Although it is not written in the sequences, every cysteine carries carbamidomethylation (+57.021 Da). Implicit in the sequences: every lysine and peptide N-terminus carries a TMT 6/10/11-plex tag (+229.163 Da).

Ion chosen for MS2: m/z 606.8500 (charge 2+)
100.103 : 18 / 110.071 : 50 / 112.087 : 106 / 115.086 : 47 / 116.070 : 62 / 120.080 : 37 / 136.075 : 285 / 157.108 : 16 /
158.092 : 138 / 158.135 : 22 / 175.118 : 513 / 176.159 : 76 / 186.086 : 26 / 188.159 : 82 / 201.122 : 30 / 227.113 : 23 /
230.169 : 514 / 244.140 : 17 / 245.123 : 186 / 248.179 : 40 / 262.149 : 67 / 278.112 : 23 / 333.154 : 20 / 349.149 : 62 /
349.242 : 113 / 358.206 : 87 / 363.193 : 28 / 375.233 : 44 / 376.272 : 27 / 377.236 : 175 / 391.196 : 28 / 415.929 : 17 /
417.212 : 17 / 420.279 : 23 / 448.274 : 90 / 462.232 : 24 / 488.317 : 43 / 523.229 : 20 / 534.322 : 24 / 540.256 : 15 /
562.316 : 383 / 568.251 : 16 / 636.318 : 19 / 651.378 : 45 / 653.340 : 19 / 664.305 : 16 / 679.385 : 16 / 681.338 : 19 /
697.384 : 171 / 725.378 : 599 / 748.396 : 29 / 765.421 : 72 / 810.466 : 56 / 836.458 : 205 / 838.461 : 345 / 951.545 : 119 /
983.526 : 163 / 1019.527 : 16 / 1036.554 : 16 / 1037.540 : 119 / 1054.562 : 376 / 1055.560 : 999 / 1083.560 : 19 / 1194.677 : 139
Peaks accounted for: 175.118 y_1 +R; 262.149 y_2 +S; 375.233 y_3 +L; 488.317 y_4 +I; 651.378 y_5 +Y; 765.421 y_6 +N; 836.458 y_7 +A; 377.236 b_1 +F; 448.274 b_2 +A; 562.316 b_3 +N; 725.378 b_4 +Y; 838.461 b_5 +I; 951.545 b_6 +L; 157.108 y_1-H2O; 158.092 y_1-NH3; 244.140 y_2-H2O; 245.123 y_2-NH3; 358.206 y_3-NH3; 748.396 y_6-NH3; 349.242 a_1; 420.279 a_2; 534.322 a_3; 697.384 a_4; 810.466 a_5; 186.086 int(AN); 201.122 int(LS); 278.112 int(NY); 349.149 int(ANY); 391.196 int(NYI); 462.232 int(ANYI); 112.087 immonium R-NH3; 120.080 immonium F; 136.075 immonium Y; 230.169 tag ion
Matches:
  FANYILSR 99%
PTMs: only the fixed ones; Elemental formula: C54[13C]4H90N13[15N]O14; Theoretical neutral mass: 1211.6865 Da; Precursor error: -0.9 ppm; Explained intensity: 65%; Cleavages seen: 7 of 7; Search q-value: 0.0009; Protein's organism: Nematostella vectensis; Precursor neutral mass: 1211.685 Da; Residues whose order the peaks leave open: none

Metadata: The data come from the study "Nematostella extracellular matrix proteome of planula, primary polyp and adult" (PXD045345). Sample from Nematostella vectensis. Sample details: material: decellularized mesoglea (extracellular matrix). Digestion protease: trypsin. Instrument | Q Exactive.